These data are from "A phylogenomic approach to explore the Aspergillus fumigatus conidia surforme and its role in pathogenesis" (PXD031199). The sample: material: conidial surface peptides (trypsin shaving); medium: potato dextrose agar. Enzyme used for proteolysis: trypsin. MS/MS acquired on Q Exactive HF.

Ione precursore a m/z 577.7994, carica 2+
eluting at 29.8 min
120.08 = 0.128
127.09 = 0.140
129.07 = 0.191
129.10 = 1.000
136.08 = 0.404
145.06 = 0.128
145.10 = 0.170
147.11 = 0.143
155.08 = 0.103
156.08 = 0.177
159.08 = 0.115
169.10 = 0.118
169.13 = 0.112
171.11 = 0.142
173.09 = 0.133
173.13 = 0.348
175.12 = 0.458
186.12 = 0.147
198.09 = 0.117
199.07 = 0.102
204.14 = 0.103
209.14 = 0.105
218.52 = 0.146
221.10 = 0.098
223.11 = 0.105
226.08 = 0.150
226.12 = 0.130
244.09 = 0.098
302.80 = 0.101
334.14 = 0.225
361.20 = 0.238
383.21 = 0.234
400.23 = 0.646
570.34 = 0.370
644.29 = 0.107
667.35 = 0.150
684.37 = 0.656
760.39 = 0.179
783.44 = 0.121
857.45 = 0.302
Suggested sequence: GAENVNGLPAGR (very strong, 99%)
Modifications: none
Precursor error: +0.2 ppm
Share of listed intensity explained: 34%
Backbone bonds with an ion: 6 of 11
Stretches of unproven order: G1-A2, E3-N4, G7-L8, P9-G11
Matched peaks: {"129.07": "b2", "175.12": "y1", "226.12": "int. PAG", "383.21": "y4-NH3", "400.23": "y4", "570.34": "y6", "667.35": "y7-NH3", "684.37": "y7", "783.44": "y8"}